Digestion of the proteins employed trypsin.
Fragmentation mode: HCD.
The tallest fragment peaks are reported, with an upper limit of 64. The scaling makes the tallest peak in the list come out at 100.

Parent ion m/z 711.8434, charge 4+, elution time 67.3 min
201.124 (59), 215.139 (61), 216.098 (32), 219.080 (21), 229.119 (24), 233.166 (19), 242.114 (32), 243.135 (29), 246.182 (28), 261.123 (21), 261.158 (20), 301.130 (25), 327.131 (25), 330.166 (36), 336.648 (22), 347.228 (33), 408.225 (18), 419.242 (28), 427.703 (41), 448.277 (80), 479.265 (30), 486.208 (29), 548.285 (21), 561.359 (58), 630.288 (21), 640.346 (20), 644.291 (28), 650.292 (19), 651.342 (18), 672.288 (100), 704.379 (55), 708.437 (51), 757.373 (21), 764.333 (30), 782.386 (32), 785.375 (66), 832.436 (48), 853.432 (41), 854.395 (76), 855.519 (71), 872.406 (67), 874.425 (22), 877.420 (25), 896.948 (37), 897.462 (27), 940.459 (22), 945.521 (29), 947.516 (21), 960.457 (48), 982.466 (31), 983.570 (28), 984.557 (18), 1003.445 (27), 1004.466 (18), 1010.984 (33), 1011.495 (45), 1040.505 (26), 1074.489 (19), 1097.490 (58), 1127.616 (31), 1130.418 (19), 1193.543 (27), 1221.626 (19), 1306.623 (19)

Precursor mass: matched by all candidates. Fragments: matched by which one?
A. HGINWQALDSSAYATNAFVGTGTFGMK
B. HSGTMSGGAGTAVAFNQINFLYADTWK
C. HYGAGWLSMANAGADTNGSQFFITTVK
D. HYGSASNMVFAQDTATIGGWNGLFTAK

C, sequence HYGAGWLSMANAGADTNGSQFFITTVK. Tally of matched b and y ions: 1 for A, 0 for B, 16 for C and 1 for D.

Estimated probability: 99%
Peak assignments:
mz,ion
672.288,b6
448.277,y4
854.395,b8-H2O
872.406,b8
785.375,b7
561.359,y5
708.437,y6
427.703,b8-H2O++
347.228,y3
1127.616,y10
486.208,b5
246.182,y2
644.291,a6
983.570,y8
419.242,y7-H2O++
1003.445,b9
301.130,b2
877.420,y17-NH3++
336.648,b6++
630.288,b12++
650.292,b13-NH3++
1074.489,b10